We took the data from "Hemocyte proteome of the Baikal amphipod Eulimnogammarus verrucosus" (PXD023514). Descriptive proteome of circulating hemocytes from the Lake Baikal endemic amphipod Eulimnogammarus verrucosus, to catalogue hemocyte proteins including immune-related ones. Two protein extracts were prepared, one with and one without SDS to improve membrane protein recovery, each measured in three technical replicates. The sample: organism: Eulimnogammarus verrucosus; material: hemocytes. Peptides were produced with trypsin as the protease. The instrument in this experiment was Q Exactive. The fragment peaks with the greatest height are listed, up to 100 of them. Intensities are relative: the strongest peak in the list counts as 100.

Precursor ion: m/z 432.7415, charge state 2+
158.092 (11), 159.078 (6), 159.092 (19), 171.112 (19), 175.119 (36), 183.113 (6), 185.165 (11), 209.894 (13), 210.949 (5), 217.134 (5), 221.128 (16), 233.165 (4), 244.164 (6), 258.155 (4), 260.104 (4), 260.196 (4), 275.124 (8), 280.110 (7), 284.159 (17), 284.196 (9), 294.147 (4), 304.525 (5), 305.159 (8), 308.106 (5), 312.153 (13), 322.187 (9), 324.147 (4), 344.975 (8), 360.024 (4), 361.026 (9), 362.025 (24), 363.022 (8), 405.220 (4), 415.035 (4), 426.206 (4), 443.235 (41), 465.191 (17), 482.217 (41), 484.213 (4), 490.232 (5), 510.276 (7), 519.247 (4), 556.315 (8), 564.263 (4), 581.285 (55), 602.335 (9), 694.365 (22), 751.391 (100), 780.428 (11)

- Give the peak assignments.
  158.092 → y1-17
171.112 → b2
175.119 → y1
260.104 → internal VC(+57.02)
280.110 → internal C(+57.02)F-28
284.196 → b3
305.159 → y2-17
308.106 → internal C(+57.02)F
322.187 → y2
465.191 → y3-17
482.217 → y3
564.263 → y4-17
581.285 → y4
694.365 → y5
751.391 → y6

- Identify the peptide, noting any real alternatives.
  LGLVC(+57.02)FR
Confidence in the match: 99%

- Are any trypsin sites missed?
  Missed sites: 0.

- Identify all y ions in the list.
  y1, y2, y3, y4, y5 and y6.

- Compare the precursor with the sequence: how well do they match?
  The theoretical m/z is 432.7416, which gives an error of -0.3 ppm.

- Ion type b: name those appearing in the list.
  b2 and b3.